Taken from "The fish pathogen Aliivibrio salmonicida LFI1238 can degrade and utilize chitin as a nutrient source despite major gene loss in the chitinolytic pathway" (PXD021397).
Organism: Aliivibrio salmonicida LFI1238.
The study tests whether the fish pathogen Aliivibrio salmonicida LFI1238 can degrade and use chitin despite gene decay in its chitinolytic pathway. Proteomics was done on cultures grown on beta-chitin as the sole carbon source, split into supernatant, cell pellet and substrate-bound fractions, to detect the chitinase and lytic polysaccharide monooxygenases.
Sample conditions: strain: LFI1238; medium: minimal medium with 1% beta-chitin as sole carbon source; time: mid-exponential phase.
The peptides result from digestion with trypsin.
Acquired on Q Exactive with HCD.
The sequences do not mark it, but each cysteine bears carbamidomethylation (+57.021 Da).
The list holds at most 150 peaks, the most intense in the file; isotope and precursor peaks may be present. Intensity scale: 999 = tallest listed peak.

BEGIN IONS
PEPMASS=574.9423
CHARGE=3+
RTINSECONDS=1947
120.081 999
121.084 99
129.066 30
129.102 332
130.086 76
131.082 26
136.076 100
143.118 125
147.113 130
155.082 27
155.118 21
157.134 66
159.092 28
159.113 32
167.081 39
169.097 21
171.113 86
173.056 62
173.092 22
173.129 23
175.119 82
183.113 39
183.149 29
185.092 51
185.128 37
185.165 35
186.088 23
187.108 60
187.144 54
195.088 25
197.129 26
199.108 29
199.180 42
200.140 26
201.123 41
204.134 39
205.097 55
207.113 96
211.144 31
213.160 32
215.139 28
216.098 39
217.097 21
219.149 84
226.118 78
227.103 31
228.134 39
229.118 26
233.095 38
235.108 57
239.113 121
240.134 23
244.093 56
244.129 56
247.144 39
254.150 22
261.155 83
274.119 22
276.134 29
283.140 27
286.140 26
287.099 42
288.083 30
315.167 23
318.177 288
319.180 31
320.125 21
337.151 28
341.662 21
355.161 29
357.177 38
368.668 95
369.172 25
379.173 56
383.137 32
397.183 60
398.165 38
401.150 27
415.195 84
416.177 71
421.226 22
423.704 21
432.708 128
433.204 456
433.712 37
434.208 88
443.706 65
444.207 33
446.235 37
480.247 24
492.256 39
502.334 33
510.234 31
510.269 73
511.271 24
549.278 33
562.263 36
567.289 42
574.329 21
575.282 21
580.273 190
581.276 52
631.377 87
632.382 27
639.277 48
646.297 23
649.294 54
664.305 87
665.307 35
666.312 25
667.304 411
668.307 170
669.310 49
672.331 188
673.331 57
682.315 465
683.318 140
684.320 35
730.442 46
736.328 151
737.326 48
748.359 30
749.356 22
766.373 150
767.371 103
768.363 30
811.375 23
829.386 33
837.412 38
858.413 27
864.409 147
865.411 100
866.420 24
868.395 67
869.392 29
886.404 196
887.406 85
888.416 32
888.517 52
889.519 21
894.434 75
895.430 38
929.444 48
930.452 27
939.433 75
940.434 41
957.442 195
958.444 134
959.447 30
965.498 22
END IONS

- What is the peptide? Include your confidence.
  HTGTLGDFGAVSFN[Deamidated]GNK - 99%

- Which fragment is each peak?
  147.113 = y1+ | 261.155 = y2+ | 131.082 = y2++ | 318.177 = y3+ | 433.204 = y4+ | 580.273 = y5+ | 667.304 = y6+ | 766.373 = y7+ | 837.412 = y8+ | 894.434 = y9+ | 239.113 = b2+ | 397.183 = b4+ | 510.269 = b5+ | 567.289 = b6+ | 682.315 = b7+ | 341.662 = b7++ | 829.386 = b8+ | 415.195 = b8++ | 886.404 = b9+ | 443.706 = b9++ | 957.442 = b10+ | 129.102 = y1-H2O+ | 130.086 = y1-NH3+ | 244.129 = y2-NH3+ | 416.177 = y4-NH3+ | 649.294 = y6-H2O+ | 748.359 = y7-H2O+ | 379.173 = b4-H2O+ | 492.256 = b5-H2O+ | 549.278 = b6-H2O+ | 664.305 = b7-H2O+ | 811.375 = b8-H2O+ | 868.395 = b9-H2O+ | 939.433 = b10-H2O+ | 858.413 = a9+ | 929.444 = a10+ | 129.066 = internal GA | 143.118 = internal LG-CO | 159.113 = internal VS-CO | 169.097 = internal VS-H2O | 171.113 = internal LG | 173.056 = internal GD | 187.108 = internal VS | 187.144 = internal TL-CO | 197.129 = internal TL-H2O | 205.097 = internal FG | 207.113 = internal SF-CO | 215.139 = internal TL | 217.097 = internal SF-H2O | 228.134 = internal GAV | 235.108 = internal SF | 276.134 = internal FGA | 286.140 = internal LGD | 287.099 = internal N[Deamidated]GN | 315.167 = internal GAVS | 320.125 = internal GDF | 120.081 = imm F | 121.084 = imm F isotope | 319.180 = y3+ isotope | 434.208 = y4+ isotope | 444.207 = b9++ isotope | 511.271 = b5+ isotope | 581.276 = y5+ isotope | 665.307 = b7-H2O+ isotope | 666.312 = b7-H2O+ 2nd isotope | 668.307 = y6+ isotope | 669.310 = y6+ 2nd isotope | 683.318 = b7+ isotope | 684.320 = b7+ 2nd isotope | 749.356 = y7-H2O+ isotope | 767.371 = y7+ isotope | 869.392 = b9-H2O+ isotope | 887.406 = b9+ isotope | 888.416 = b9+ 2nd isotope | 895.430 = y9+ isotope | 930.452 = a10+ isotope | 940.434 = b10-H2O+ isotope | 958.444 = b10+ isotope | 959.447 = b10+ 2nd isotope

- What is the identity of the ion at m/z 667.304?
  The peak at m/z 667.304 is the ion y6+, which here means the last 6 residues (SFNGNK), charge 1+.